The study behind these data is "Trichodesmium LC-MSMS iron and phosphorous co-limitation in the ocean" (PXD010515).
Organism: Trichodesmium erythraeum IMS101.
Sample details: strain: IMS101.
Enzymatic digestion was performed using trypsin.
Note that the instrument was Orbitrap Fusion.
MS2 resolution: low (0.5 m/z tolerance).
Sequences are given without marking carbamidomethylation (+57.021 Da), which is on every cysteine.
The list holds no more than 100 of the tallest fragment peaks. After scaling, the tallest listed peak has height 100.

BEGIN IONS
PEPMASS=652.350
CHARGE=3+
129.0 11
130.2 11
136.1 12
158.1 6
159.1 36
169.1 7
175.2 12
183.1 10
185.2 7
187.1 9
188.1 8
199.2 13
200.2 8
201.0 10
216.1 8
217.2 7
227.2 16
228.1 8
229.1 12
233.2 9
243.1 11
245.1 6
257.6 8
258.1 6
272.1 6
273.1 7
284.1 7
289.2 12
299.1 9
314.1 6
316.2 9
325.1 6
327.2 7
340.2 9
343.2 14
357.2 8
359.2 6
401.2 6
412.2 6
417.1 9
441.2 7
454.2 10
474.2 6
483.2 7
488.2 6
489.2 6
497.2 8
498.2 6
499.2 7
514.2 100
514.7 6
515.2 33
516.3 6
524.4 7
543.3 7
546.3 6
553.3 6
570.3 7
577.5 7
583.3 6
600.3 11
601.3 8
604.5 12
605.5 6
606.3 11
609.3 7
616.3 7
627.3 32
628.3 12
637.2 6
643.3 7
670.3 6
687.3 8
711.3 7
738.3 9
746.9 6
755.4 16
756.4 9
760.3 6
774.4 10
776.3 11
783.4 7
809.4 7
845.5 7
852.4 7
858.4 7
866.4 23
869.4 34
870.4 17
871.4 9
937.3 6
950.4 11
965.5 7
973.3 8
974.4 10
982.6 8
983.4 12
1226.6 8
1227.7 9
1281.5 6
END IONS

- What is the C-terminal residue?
  R, that is, arginine.

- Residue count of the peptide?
  It has 18 residues.

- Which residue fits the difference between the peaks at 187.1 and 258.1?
  Observed difference: 71.0. Matching residue: alanine (A). Residue mass: 71.0.

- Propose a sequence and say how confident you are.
  SVAGVDISPFINQLPQNR
Match probability: 0.98

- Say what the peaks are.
  a2: 159.1
b2-H2O: 169.1
y1: 175.2
b2: 187.1
y4++: 257.6
b3: 258.1
y2-NH3: 272.1
y2: 289.2
y5++: 314.1
y3: 417.1
y4-NH3: 497.2
y4: 514.2
y5: 627.3
y5 isotope: 628.3
y6-NH3: 738.3
y6: 755.4
y6 isotope: 756.4
y7-NH3: 852.4
y7: 869.4
y7 isotope: 870.4
y8-NH3: 965.5
y8: 982.6
y10: 1226.6